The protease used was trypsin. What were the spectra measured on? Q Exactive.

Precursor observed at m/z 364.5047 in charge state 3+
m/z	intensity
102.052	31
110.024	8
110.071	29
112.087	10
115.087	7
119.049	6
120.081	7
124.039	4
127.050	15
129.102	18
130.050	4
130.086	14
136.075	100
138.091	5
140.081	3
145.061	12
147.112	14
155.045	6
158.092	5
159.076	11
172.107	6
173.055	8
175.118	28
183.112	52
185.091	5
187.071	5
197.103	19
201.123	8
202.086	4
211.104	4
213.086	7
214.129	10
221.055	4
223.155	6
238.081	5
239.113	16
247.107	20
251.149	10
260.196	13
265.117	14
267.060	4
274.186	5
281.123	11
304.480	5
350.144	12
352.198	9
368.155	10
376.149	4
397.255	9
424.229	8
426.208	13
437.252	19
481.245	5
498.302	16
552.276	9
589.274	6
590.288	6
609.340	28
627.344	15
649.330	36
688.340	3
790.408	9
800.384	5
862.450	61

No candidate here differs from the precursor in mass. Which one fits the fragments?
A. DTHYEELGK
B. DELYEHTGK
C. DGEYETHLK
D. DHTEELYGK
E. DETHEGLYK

DGEYETHLK, choice C. b and y ion matches: 1 for A, 1 for B, 7 for C, 2 for D and 1 for E.

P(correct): 99%
Ions assigned:
ion	m/z
immonium Y	136.075
immonium H	110.071
y1-H2O+	129.102
y4+	498.302
y5+	627.344
y1+	147.112
y1-NH3+	130.086
y2+	260.196
internal ETH-H2O	350.144
a2+	145.061
internal ETH	368.155
y3+	397.255
y6+	790.408
internal THL	352.198
b2+	173.055
b2-H2O+	155.045
Probably co-isolated: EVGRPDYVR [z=3] - y1+ 175.118, y2+ 274.186, y3+ 437.252, y4+ 552.276, y5+ 649.330, y7+ 862.450